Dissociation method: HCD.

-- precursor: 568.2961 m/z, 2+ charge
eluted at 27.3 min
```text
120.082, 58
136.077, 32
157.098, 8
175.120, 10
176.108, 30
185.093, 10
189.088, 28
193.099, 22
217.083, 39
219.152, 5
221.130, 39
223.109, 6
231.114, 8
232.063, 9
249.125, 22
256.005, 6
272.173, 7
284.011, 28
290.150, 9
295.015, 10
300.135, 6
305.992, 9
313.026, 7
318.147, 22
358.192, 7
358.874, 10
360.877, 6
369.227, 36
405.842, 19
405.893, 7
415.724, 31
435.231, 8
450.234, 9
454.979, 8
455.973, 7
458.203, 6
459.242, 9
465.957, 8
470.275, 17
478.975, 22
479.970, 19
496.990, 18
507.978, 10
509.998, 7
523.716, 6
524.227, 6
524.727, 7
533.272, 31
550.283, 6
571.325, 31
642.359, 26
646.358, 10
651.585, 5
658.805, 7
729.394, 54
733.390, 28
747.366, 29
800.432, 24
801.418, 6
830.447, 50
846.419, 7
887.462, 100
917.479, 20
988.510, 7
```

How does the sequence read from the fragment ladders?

For the precursor at m/z 568.2961 in charge state 2+, the neutral mass is 1134.578 Da.

y ions read from the C-terminal end; the starting point is water plus a proton (19.018):
y1 175.120: +156.102 = R
y2 272.173: +97.053 = P
y3 369.227: +97.054 = P
y4 470.275: +101.048 = T
y5 571.325: +101.050 = T
y6 642.359: +71.034 = A
y7 729.394: +87.035 = S
y8 800.432: +71.038 = A
y9 887.462: +87.030 = S
y10 988.510: +101.048 = T
Final y -> MH+: 147.07 = F

Peptide: FTSASATTPPR | calculated mass: 1134.567 Da.

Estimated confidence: firm
Annotation: y1 = 175.120; y2 = 272.173; y3 = 369.227; y4 = 470.275; y5 = 571.325; y6 = 642.359; y7 = 729.394; y8 = 800.432; y9 = 887.462; y10 = 988.510; b2 = 249.125; y9-H2O++ = 435.231; b2-H2O = 231.114; b3-H2O = 318.147; a2 = 221.130; TS internal = 189.088; immonium F = 120.082